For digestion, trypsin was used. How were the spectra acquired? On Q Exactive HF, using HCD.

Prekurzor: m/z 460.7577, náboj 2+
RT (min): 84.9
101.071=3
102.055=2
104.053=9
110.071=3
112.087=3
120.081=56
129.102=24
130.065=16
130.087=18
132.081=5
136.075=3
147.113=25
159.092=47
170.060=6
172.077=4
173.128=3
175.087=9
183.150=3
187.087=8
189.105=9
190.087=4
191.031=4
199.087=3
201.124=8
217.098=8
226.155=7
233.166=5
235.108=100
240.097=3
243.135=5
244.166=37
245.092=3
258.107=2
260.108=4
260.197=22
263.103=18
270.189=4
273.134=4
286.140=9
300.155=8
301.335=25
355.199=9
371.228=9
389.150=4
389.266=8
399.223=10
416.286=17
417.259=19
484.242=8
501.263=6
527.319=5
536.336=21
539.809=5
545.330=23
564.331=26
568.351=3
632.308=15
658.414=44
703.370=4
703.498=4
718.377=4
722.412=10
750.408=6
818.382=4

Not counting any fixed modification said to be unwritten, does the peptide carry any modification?
The answer is no.

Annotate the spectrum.
147.113 -> y1 +K, 260.197 -> y2 +I, 416.286 -> y4 +GV, 545.330 -> y5 +E, 658.414 -> y6 +L, 263.103 -> b2 +DF, 129.102 -> y1-H2O, 130.087 -> y1-NH3, 527.319 -> y5-H2O, 245.092 -> b2-H2O, 235.108 -> a2, 243.135 -> LE internal, 286.140 -> EGV internal, 300.155 -> LEG internal, 399.223 -> LEGV internal, 102.055 -> imm. E, 120.081 -> imm. F

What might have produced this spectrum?
DFLEGVIK
Reliability: 0.98
Looks chimeric with: RLFFWMQEPK (3+), giving 244.166 -> y2, 417.259 -> b3, 501.263 -> y4, 564.331 -> b4, 632.308 -> y5, 750.408 -> b5, 818.382 -> y6